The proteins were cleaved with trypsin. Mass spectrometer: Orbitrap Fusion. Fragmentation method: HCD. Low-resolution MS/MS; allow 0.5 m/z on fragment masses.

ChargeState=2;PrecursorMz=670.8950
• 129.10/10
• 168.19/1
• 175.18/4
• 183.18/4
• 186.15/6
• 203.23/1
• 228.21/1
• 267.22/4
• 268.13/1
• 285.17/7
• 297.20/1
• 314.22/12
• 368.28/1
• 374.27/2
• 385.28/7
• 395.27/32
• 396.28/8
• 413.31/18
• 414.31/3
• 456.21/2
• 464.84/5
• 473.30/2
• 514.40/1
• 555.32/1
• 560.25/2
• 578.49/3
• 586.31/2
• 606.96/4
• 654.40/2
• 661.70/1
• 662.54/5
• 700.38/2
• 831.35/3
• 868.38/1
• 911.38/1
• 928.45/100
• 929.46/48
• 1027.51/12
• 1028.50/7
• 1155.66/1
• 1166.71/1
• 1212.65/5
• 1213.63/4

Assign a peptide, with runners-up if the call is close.
  KGKVPMNIVAQR: 0.99

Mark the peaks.
175.18: y1
186.15: b2
285.17: y2-H2O
297.20: b3-NH3
314.22: b3
385.28: a4
395.27: b4-H2O
413.31: b4
414.31: b4 13C
464.84: y8(2+)
473.30: y4
578.49: y10(2+)
586.31: y5
606.96: y11(2+)
700.38: y6
831.35: y7
928.45: y8
929.46: y8 13C
1027.51: y9
1028.50: y9 13C
1212.65: y11
1213.63: y11 13C

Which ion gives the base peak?
The peak at m/z 928.45 is assigned to y8, which represents the last 8 residues (PMNIVAQR), charge 1+.

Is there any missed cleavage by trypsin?
2 in total, after K1 and K3.

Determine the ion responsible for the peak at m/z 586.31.
m/z 586.31 is labelled y5, which refers to the last 5 residues (IVAQR), charge 1+.